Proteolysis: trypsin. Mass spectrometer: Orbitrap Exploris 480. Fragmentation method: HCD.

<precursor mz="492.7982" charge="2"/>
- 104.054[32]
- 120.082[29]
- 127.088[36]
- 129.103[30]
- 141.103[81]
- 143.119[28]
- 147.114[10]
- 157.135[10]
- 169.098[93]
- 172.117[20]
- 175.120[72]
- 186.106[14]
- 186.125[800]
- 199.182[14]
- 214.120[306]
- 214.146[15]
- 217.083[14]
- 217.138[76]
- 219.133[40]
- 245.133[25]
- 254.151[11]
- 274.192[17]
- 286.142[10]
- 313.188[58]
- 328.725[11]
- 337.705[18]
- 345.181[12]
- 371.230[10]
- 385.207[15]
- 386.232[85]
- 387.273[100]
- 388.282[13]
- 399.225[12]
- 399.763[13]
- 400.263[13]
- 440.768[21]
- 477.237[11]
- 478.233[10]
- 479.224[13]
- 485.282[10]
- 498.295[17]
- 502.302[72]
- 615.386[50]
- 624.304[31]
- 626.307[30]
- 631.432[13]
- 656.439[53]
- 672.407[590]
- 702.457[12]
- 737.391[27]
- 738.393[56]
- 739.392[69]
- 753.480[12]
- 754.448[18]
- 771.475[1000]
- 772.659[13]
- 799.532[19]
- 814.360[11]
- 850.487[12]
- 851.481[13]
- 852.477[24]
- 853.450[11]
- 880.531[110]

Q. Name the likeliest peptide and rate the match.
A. NVVGLDLVR, secure, 99%

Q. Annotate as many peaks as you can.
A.
m/z 175.120: y1+
m/z 274.192: y2+
m/z 387.273: y3+
m/z 502.302: y4+
m/z 615.386: y5+
m/z 672.407: y6+
m/z 771.475: y7+
m/z 214.120: b2+
m/z 313.188: b3+
m/z 754.448: y7-NH3+
m/z 186.125: a2+
m/z 286.142: int(GLD)
m/z 385.207: int(VGLD)
m/z 399.225: int(GLDL)

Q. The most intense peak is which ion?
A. m/z 771.475: y7+, the last 7 residues (VGLDLVR), charge 1+.

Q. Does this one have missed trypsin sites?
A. None present.

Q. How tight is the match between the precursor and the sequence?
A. The calculated value is m/z 492.7955, and the resulting error is +5.5 ppm.